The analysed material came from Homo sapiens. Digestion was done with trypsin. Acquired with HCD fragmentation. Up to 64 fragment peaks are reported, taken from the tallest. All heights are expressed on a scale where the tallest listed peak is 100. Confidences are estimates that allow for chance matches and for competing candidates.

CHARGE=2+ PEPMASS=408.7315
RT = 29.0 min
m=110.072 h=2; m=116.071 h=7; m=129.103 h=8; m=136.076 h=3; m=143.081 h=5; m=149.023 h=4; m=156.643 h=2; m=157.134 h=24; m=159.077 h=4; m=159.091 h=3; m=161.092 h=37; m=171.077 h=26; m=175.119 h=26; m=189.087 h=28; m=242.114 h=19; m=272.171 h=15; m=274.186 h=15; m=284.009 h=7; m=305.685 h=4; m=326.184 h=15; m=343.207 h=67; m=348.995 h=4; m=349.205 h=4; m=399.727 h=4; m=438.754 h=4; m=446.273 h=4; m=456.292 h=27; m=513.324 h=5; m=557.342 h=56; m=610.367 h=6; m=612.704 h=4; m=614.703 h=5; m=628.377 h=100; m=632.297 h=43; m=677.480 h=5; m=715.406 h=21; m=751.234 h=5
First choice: TSATLPAR (confident, 99%)
Matched intensity: 72% | Backbone bonds with an ion: 6 of 7 | Protein match: Calmodulin-binding transcription activator 2 (CAMTA2, O94983) | Organism: Homo sapiens | Residues the ladder does not order: P6-A7
Assigned peaks: y6 at 628.377, y3 at 343.207, y5 at 557.342, a2 at 161.092, b2 at 189.087, y4 at 456.292, y1 at 175.119, b2-H2O at 171.077, y7 at 715.406, b3-H2O at 242.114, y3-NH3 at 326.184, y6-H2O at 610.367, parent-H2O(2+) at 399.727, y7-H2O(2+) at 349.205, int. SA at 159.077, y6-H2O(2+) at 305.685